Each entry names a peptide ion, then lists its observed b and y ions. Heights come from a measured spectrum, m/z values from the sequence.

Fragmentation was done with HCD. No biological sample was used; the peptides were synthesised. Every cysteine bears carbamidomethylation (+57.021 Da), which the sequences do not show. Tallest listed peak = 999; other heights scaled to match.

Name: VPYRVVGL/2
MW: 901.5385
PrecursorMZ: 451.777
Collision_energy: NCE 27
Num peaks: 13
132.10 40 y1
189.12 60 y2
197.13 30 b2
308.18 40 b5²⁺
357.72 20 b6²⁺
402.24 999 y7²⁺
516.29 10 b4
543.36 20 y5
615.36 40 b5
706.42 140 y6
714.43 40 b6
771.45 20 b7
803.48 220 y7

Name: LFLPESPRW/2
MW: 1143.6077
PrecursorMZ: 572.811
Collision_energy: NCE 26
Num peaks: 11
205.10 20 y1
261.16 609 b2
374.24 140 b3
386.19 330 y6²⁺
442.73 280 y7²⁺
458.25 20 y3
545.28 140 y4
674.33 40 y5
771.38 999 y6
884.46 200 y7
1031.53 30 y8

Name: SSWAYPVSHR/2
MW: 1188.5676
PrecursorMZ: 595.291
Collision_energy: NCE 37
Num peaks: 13
175.07 30 b2
175.12 170 y1
298.17 70 y5²⁺
312.18 40 y2
361.15 140 b3
379.70 20 y6²⁺
399.21 70 y3
432.19 70 b4
498.28 50 y4
595.33 999 y5
758.39 370 y6
829.43 350 y7
1015.51 50 y8

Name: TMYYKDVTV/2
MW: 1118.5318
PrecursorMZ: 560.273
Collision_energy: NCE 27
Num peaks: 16
118.09 170 y1
219.13 210 y2
233.10 490 b2
396.16 100 b3
451.21 20 b7²⁺
501.73 40 b8²⁺
509.75 20 y8²⁺
559.22 20 b4
561.32 160 y5
687.32 10 b5
724.39 300 y6
802.34 80 b6
887.45 999 y7
901.41 190 b7
1002.46 130 b8
1018.49 40 y8

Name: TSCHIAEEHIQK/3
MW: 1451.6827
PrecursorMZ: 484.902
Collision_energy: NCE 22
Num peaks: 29
147.11 140 y1
189.09 300 b2
263.16 120 y4²⁺
275.17 70 y2
300.13 40 b5²⁺
327.68 250 y5²⁺
335.65 60 b6²⁺
349.12 10 b3
388.26 90 y3
392.20 40 y6²⁺
400.17 50 b7²⁺
427.72 140 y7²⁺
464.70 40 b8²⁺
484.26 250 y8²⁺
486.18 90 b4
525.31 90 y4
533.22 170 b9²⁺
552.79 390 y9²⁺
589.77 80 b10²⁺
599.26 70 b5
632.81 999 y10²⁺
653.80 310 b11²⁺
670.30 30 b6
676.32 470 y11²⁺
783.40 70 y6
799.34 100 b7
854.44 70 y7
928.38 40 b8
967.52 20 y8

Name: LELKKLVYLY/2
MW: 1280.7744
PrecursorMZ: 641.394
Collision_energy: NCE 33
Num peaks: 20
182.08 500 y1
243.13 999 b2
295.17 549 y2
356.22 100 b3
412.78 30 b7²⁺
458.23 50 y3
484.31 50 b4
494.32 120 b8²⁺
520.33 160 y8²⁺
550.86 160 b9²⁺
584.85 70 y9²⁺
612.41 110 b5
725.49 210 b6
798.48 100 y6
824.56 350 b7
926.57 130 y7
987.62 470 b8
1039.66 130 y8
1100.71 80 b9
1168.70 30 y9

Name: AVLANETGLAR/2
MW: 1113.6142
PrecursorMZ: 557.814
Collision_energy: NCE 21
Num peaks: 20
171.11 370 b2
175.12 40 y1
246.16 70 y2
284.20 340 b3
355.23 200 b4
359.24 20 y3
380.70 40 y7²⁺
416.26 150 y4
469.28 50 b5
472.76 999 y9²⁺
517.31 260 y5
522.30 50 y10²⁺
598.32 70 b6
646.35 150 y6
699.37 30 b7
760.39 529 y7
831.43 579 y8
869.47 20 b9
940.51 10 b10
944.52 470 y9

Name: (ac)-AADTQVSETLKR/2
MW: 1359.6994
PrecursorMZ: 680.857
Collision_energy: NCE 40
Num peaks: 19
175.12 929 y1
185.09 579 b2
300.12 679 b3
303.21 170 y2
367.21 50 y6²⁺
401.17 290 b4
416.30 130 y3
416.75 10 y7²⁺
517.35 370 y4
529.23 20 b5
531.30 10 y9²⁺
628.29 20 b6
646.39 170 y5
733.42 999 y6
832.49 629 y7
960.55 230 y8
1061.59 170 y9
1176.62 80 y10
1247.66 20 y11

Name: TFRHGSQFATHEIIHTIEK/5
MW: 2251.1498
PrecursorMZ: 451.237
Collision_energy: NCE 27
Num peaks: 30
147.11 999 y1
245.65 166 y4²⁺
271.65 333 b4²⁺
276.16 500 y2
300.16 333 b5²⁺
343.67 166 b6²⁺
373.88 166 y9³⁺
389.24 389 y3
405.22 111 b3
407.70 721 b7²⁺
424.21 333 b11³⁺
431.24 111 y11³⁺
467.22 721 b12³⁺
481.24 721 b8²⁺
490.29 500 y4
491.78 333 y8²⁺
516.75 611 b9²⁺
542.28 444 b4
560.31 389 y9²⁺
567.28 444 b10²⁺
599.30 111 b5
627.35 389 y5
646.35 166 y11²⁺
686.34 166 b6
700.33 555 b12²⁺
719.89 111 y12²⁺
740.43 166 y6
756.87 444 b13²⁺
813.41 389 b14²⁺
814.40 166 b7

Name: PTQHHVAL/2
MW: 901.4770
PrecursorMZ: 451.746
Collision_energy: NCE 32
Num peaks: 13
132.10 290 y1
199.11 110 b2
203.14 420 y2
301.15 999 b5²⁺
327.17 160 b3
350.68 599 b6²⁺
386.20 350 b7²⁺
439.27 210 y4
464.23 629 b4
576.33 260 y5
601.28 899 b5
700.35 180 b6
805.43 190 y7

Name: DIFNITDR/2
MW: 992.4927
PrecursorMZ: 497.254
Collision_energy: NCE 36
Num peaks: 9
175.12 480 y1
229.12 240 b2
290.15 80 y2
376.19 30 b3
391.19 360 y3
490.23 10 b4
504.28 360 y4
618.32 589 y5
765.39 999 y6